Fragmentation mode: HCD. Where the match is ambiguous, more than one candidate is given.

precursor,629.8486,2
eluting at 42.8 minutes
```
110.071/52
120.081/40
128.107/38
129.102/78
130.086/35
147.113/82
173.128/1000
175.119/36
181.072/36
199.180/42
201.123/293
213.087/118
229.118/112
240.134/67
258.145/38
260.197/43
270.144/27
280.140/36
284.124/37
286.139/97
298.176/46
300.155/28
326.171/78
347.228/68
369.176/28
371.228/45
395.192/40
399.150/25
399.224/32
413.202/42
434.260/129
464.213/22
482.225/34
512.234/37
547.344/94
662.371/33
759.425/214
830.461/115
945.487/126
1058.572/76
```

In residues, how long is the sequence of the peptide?
Residue count: 12.

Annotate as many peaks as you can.
147.113: y1, 260.197: y2, 347.228: y3, 434.260: y4, 547.344: y5, 662.371: y6, 759.425: y7, 830.461: y8, 945.487: y9, 1058.572: y10, 201.123: b2, 129.102: y1-H2O, 130.086: y1-NH3, 173.128: a2, 213.087: internal PD, 229.118: internal ID, 284.124: internal DAP, 300.155: internal IDA, 326.171: internal PDI, 399.150: internal DAPD, 413.202: internal PDIS

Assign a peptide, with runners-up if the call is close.
SIIDAPDISSLK - 0.99

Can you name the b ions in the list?
b2.

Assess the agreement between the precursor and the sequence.
The m/z calculates to 629.8481, so the error is +0.8 ppm.

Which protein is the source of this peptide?
GTPase IMAP family member 8 (GIMAP8, Q8ND71), residues 299 to 310.

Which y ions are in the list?
y1, y2, y3, y4, y5, y6, y7, y8, y9 and y10.